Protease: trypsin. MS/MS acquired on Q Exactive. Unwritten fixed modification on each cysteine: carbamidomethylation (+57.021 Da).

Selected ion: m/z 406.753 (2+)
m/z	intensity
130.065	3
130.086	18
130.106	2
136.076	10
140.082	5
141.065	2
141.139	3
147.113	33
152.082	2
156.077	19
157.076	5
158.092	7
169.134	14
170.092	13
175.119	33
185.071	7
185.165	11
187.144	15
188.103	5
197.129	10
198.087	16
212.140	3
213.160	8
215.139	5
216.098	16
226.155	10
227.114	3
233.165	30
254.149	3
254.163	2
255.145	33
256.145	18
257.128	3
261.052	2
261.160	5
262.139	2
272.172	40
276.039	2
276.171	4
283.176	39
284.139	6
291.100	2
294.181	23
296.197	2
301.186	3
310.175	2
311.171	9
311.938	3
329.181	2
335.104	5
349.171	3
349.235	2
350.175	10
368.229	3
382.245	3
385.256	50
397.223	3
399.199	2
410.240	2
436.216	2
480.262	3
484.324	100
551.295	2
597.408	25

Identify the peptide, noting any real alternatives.
  GGTLVIPR - very high

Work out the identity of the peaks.
y1-NH3 at 158.092, y1 at 175.119, internal LV-CO at 185.165, internal TL-CO at 187.144, a3 at 188.103, internal TL-H2O at 197.129, b3-H2O at 198.087, internal LV at 213.160, internal TL at 215.139, b3 at 216.098, y2-H2O at 254.163, y2-NH3 at 255.145, y2 at 272.172, a4 at 301.186, b4-H2O at 311.171, b4 at 329.181, y3-NH3 at 368.229, y3 at 385.256, b5-H2O at 410.240, y4 at 484.324, y5 at 597.408